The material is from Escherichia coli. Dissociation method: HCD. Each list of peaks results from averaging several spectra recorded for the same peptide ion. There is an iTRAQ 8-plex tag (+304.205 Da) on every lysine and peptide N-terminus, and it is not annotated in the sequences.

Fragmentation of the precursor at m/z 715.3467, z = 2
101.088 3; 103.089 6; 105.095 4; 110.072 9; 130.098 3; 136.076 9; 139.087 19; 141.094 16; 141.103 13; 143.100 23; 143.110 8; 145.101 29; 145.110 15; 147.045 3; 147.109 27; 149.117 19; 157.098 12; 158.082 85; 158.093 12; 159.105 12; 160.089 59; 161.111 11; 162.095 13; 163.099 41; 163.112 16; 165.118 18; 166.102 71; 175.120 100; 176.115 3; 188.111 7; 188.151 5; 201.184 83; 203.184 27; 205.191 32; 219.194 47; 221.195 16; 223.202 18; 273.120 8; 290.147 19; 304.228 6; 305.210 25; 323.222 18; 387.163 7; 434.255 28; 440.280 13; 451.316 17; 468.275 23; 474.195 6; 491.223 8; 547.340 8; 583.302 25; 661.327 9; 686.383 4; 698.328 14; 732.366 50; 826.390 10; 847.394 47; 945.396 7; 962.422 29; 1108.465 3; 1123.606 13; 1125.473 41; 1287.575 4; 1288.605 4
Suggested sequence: YN(+0.98)DAGISNDR
Confidence in the match: almost certain, 99%
Modified residues: deamidation on N2; Elemental formula: C52[13C]7H92N17[15N]O23; Monoisotopic mass: 1428.6788 Da; Bonds covered: 8 of 9; From protein: Transaldolase B (talB, P0A870); Taxon: Escherichia coli; Residues whose order the peaks leave open: S7-N8
Fragment matches:
101.088 3 <?>; 103.089 6 <?>; 105.095 4 <?>; 110.072 9 <?>; 130.098 3 <?>; 136.076 9 <imm. Y>; 139.087 19 <?>; 141.094 16 <?>; 141.103 13 <?>; 143.100 23 <?>; 143.110 8 <?>; 145.101 29 <?>; 145.110 15 <?>; 147.045 3 <?>; 147.109 27 <?>; 149.117 19 <?>; 157.098 12 <?>; 158.082 85 <?>; 158.093 12 <y1-17>; 159.105 12 <?>; 160.089 59 <?>; 161.111 11 <?>; 162.095 13 <?>; 163.099 41 <?>; 163.112 16 <?>; 165.118 18 <?>; 166.102 71 <?>; 175.120 100 <y1>; 176.115 3 <?>; 188.111 7 <?>; 188.151 5 <?>; 201.184 83 <?>; 203.184 27 <?>; 205.191 32 <?>; 219.194 47 <?>; 221.195 16 <?>; 223.202 18 <?>; 273.120 8 <y2-17>; 290.147 19 <y2>; 304.228 6 <?>; 305.210 25 <intact tag>; 323.222 18 <?>; 387.163 7 <y3-17>; 434.255 28 <?>; 440.280 13 <a1>; 451.316 17 <?>; 468.275 23 <b1>; 474.195 6 <y4-17>; 491.223 8 <y4>; 547.340 8 <?>; 583.302 25 <b2>; 661.327 9 <y6>; 686.383 4 <?>; 698.328 14 <b3>; 732.366 50 <y7>; 826.390 10 <b5>; 847.394 47 <y8>; 945.396 7 <y9-17>; 962.422 29 <y9>; 1108.465 3 <?>; 1123.606 13 <?>; 1125.473 41 <?>; 1287.575 4 <?>; 1288.605 4 <?>